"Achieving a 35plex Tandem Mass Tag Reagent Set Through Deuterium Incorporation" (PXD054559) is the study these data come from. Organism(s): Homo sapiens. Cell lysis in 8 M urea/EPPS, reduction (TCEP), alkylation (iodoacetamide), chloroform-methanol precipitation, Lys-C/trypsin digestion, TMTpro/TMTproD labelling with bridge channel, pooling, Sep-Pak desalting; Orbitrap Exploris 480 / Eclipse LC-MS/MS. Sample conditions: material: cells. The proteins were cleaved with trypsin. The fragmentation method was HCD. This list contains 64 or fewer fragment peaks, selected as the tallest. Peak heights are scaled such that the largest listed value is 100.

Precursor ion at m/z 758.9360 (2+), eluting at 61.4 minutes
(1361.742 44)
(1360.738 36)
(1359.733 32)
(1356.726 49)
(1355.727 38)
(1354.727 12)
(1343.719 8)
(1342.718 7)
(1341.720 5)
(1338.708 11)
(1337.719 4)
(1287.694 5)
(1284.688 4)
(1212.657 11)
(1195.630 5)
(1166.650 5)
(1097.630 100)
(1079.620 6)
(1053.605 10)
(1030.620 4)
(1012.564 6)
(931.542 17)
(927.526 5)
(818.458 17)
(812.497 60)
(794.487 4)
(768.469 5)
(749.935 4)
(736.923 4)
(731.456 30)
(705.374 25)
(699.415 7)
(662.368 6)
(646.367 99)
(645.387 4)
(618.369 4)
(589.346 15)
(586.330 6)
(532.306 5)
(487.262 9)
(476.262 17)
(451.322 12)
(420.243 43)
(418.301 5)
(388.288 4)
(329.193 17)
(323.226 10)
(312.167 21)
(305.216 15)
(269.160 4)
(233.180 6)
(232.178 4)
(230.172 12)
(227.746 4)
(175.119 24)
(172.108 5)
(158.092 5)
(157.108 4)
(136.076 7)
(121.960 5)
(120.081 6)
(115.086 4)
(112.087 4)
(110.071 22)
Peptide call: [TMTpro]-N[Deamidated]GIDILVGTPGR, secure
Modifications: a TMTpro tag on the N-terminus and deamidation on N1 | Calculated monoisotopic mass: 1515.8581 Da | Error: -0.5 ppm | Bond coverage: 8 of 11 | Measured neutral mass: 1515.857 Da
Peak labels: 112.087 immonium R-NH3 | 157.108 y1-H2O | 158.092 y1-NH3 | 175.119 y1 | 305.216 intact tag | 312.167 y3-NH3 | 329.193 y3 | 420.243 b1 | 487.262 y5 | 586.330 y6 | 699.415 y7 | 705.374 b4 | 749.935 parent-H2O(2+) | 794.487 y8-H2O | 812.497 y8 | 818.458 b5 | 927.526 y9 | 931.542 b6 | 1030.620 b7 | 1079.620 y11-H2O | 1097.630 y11